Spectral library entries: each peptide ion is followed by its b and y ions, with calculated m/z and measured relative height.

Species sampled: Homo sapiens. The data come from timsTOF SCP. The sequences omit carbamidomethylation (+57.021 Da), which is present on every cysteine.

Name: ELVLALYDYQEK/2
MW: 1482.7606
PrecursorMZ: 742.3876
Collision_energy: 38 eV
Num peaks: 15
243.134 43 b(2)
276.155 10 y(2)
342.202 100 b(3)
404.214 52 y(3)
455.286 28 b(4)
526.324 28 b(5)
567.277 28 y(4)
639.408 30 b(6)
682.304 19 y(5)
802.471 18 b(7)
845.368 80 y(6)
958.452 48 y(7)
1029.489 59 y(8)
1142.573 47 y(9)
1241.641 4 y(10)

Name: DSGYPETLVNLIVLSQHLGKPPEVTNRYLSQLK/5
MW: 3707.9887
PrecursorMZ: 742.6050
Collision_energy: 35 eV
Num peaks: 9
203.066 87 b(2)
260.088 52 b(3)
423.151 100 b(4)
750.294 33 b(7)
772.925 63 y(13)++
863.378 64 b(8)
865.483 89 y(15)++
907.536 25 y(7)
1021.579 78 y(8)

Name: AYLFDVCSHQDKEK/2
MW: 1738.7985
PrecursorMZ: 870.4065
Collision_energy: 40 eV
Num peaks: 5
235.108 48 b(2)
348.192 61 b(3)
610.287 44 b(5)
647.336 100 y(5)
871.427 31 y(7)

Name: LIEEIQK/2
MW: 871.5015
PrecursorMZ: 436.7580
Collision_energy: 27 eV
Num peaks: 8
275.171 76 y(2)
356.218 71 b(3)
388.255 97 y(3)
485.261 72 b(4)
517.298 75 y(4)
598.345 89 b(5)
646.341 18 y(5)
759.425 100 y(6)

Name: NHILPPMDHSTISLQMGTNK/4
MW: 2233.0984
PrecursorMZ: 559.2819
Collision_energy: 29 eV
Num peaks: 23
252.109 31 b(2)
261.156 17 y(2)
336.695 41 b(6)++
362.203 27 y(3)
365.193 67 b(3)
402.215 22 b(7)++
419.225 46 y(4)
478.277 100 b(4)
528.258 40 b(9)++
550.265 53 y(5)
571.774 45 b(10)++
575.330 17 b(5)
622.298 35 b(11)++
658.835 3 y(12)++
678.324 56 y(6)
678.840 31 b(12)++
722.356 37 b(13)++
778.898 34 b(14)++
791.408 21 y(7)
803.423 14 b(7)
878.440 17 y(8)
878.921 26 y(16)++
918.450 13 b(8)

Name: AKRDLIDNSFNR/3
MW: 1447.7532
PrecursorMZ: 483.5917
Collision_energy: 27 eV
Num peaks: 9
406.735 100 b(7)++
436.230 56 y(3)
463.756 22 b(8)++
471.267 58 b(4)
523.262 69 y(4)
584.352 52 b(5)
637.305 66 y(5)
689.365 27 y(11)++
752.332 58 y(6)

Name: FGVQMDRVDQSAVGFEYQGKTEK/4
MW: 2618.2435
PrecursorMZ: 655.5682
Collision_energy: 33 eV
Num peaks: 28
276.155 70 y(2)
304.166 51 b(3)
377.203 38 y(3)
427.224 85 y(7)++
491.746 100 y(8)++
505.298 46 y(4)
524.748 62 b(9)++
562.320 38 y(5)
563.265 45 b(5)
565.280 55 y(9)++
588.777 50 b(10)++
593.791 79 y(10)++
632.293 77 b(11)++
643.325 52 y(11)++
667.812 73 b(12)++
678.292 39 b(6)
678.843 77 y(12)++
690.378 90 y(6)
722.359 66 y(13)++
786.389 80 y(14)++
834.393 10 b(7)
853.441 56 y(7)
971.487 49 y(17)++
982.484 40 y(8)
1048.488 45 b(9)
1094.521 77 y(19)++
1129.552 36 y(9)
1186.574 34 y(10)

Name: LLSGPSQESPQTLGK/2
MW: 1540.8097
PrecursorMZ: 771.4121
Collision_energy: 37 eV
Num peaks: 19
204.134 19 y(2)
227.175 70 b(2)
314.207 75 b(3)
317.218 61 y(3)
418.266 74 y(4)
546.325 44 y(5)
555.314 22 b(6)
643.377 100 y(6)
683.372 54 b(7)
730.409 52 y(7)
812.415 46 b(8)
859.452 69 y(8)
899.447 8 b(9)
987.511 51 y(9)
1124.558 39 b(11)
1171.595 35 y(11)
1225.606 34 b(12)
1228.617 57 y(12)
1315.649 43 y(13)

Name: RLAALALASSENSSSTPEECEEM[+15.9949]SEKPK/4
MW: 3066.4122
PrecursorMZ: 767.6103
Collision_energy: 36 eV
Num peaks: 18
244.166 53 y(2)
298.698 96 b(6)++
355.240 63 b(7)++
390.758 62 b(8)++
412.267 85 b(4)
501.303 53 y(4)
525.351 69 b(5)
596.388 38 b(6)
641.768 61 y(10)++
709.472 100 b(7)
754.816 60 y(12)++
780.509 47 b(8)
805.340 27 y(13)++
867.541 52 b(9)
892.372 73 y(15)++
992.909 80 y(17)++
1100.946 31 y(19)++
1153.486 22 y(9)

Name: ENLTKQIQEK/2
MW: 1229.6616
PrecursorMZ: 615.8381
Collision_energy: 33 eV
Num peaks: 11
276.155 94 y(2)
357.177 86 b(3)
458.225 99 b(4)
645.357 100 y(5)
714.378 65 b(6)
773.452 75 y(6)
874.499 71 y(7)
955.521 57 b(8)
987.583 54 y(8)
1084.563 70 b(9)
1101.626 65 y(9)

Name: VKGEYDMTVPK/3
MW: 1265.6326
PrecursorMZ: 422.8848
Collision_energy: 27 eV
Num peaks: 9
244.166 76 y(2)
343.234 88 y(3)
414.235 91 b(4)
444.282 63 y(4)
575.322 70 y(5)
577.298 48 b(5)
690.349 50 y(6)
692.325 100 b(6)
823.365 9 b(7)

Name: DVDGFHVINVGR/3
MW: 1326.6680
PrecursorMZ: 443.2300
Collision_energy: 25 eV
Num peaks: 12
232.140 46 y(2)
331.209 39 y(3)
397.735 98 y(7)++
445.252 70 y(4)
471.269 31 y(8)++
499.780 100 y(9)++
548.775 57 b(10)++
557.294 86 y(10)++
558.336 93 y(5)
657.404 76 y(6)
671.278 38 b(6)
794.463 21 y(7)

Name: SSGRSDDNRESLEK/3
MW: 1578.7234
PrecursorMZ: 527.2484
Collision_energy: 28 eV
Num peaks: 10
389.239 27 y(3)
438.233 100 y(7)++
475.226 61 b(5)
476.271 11 y(4)
590.253 34 b(6)
596.776 26 y(10)++
652.795 49 b(12)++
705.280 16 b(7)
717.316 51 b(13)++
819.323 16 b(8)